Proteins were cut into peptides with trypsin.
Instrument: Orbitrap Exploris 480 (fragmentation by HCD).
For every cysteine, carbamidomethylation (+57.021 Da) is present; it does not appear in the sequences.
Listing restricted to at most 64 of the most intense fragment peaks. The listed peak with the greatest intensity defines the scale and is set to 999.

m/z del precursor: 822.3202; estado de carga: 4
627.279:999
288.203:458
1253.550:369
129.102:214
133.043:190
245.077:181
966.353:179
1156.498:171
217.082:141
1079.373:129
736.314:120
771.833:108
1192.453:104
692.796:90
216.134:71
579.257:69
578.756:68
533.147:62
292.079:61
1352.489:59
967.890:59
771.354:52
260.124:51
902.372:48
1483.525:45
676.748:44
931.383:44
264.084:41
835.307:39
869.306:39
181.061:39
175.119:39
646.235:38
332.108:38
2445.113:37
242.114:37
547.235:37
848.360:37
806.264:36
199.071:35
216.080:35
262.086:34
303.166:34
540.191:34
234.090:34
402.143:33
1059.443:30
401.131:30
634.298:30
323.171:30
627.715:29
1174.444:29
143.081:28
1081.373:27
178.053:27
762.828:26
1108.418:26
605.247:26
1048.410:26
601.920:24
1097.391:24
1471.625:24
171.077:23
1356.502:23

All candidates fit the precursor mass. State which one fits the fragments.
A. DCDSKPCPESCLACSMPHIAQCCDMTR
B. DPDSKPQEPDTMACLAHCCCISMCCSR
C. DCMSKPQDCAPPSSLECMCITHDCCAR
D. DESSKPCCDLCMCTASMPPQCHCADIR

It is D, DESSKPCCDLCMCTASMPPQCHCADIR.

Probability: 0.99
Fragment assignments:
- 175.12: y(1)+
- 288.20: y(2)+
- 634.30: y(5)+
- 771.35: y(6)+
- 931.38: y(7)+
- 1059.44: y(8)+
- 1156.50: y(9)+
- 578.76: y(9)++
- 1253.55: y(10)+
- 627.28: y(10)++
- 692.80: y(11)++
- 1471.63: y(12)+
- 736.31: y(12)++
- 771.83: y(13)++
- 902.37: y(15)++
- 601.92: y(15)+++
- 967.89: y(16)++
- 245.08: b(2)+
- 332.11: b(3)+
- 547.24: b(5)+
- 1079.37: b(9)+
- 540.19: b(9)++
- 1192.45: b(10)+
- 1352.49: b(11)+
- 676.75: b(11)++
- 1483.53: b(12)+
- 762.83: y(13)-H2O++
- 401.13: b(4)-H2O+
- 1174.44: b(10)-H2O+
- 217.08: a(2)+
- 216.13: internal SK
- 234.09: internal CT-CO
- 242.11: internal TAS-H2O
- 260.12: internal TAS
- 262.09: internal CT
- 264.08: internal CM-CO
- 292.08: internal CM
- 303.17: internal SSK
- 323.17: internal PPQ
- 533.15: internal PCCD
- 646.24: internal PCCDL
- 806.26: internal PCCDLC
- 133.04: imm. C(cam)
- 579.26: y(9)++ isotope